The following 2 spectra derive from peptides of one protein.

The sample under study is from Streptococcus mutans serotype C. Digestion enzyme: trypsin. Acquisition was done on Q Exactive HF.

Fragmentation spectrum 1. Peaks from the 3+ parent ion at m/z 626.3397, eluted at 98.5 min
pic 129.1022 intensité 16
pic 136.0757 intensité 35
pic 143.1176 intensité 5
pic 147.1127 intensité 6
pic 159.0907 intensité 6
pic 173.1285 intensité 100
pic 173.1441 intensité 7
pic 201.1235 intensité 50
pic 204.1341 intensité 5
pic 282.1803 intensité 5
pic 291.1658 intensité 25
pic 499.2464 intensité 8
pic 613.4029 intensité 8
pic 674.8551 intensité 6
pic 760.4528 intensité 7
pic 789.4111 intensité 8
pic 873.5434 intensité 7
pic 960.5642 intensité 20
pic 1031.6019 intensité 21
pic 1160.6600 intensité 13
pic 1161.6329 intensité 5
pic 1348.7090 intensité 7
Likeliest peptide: SLVGATGMEASLDKILSGK
Confidence in the match: 0.99
Fragment ions: y1-H2O = 129.1022, y1 = 147.1127, a2 = 173.1285, b2 = 201.1235, y2 = 204.1341, b3-H2O = 282.1803, y3 = 291.1658, y13²⁺ = 674.8551, y7 = 760.4528, y16²⁺ = 789.4111, y8 = 873.5434, y9 = 960.5642, y10 = 1031.6019, y11 = 1160.6600, y13 = 1348.7090

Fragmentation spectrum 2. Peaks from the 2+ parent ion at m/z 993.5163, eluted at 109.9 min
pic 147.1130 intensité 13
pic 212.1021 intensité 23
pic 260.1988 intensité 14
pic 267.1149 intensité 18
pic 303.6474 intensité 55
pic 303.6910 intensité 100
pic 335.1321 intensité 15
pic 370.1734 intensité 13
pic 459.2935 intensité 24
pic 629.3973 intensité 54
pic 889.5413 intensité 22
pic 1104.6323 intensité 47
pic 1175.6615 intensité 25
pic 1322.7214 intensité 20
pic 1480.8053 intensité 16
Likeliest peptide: MYPNGTFASQFIGLAQIK
Confidence in the match: 0.99
Fragment ions: y1 = 147.1130, internal PN = 212.1021, y2 = 260.1988, a2 = 267.1149, y4 = 459.2935, y6 = 629.3973, y8 = 889.5413, y10 = 1104.6323, y11 = 1175.6615, y12 = 1322.7214, y14 = 1480.8053

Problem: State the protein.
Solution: Penicillin-binding protein PBP2X (pbp2x, A0AAX1K0V7).

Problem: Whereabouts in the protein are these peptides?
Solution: MYPNGTFASQFIGLAQIK (188-205), SLVGATGMEASLDKILSGK (213-231).

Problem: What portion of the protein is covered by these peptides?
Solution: The sequence coverage is 37 of 749 residues, equal to 5%.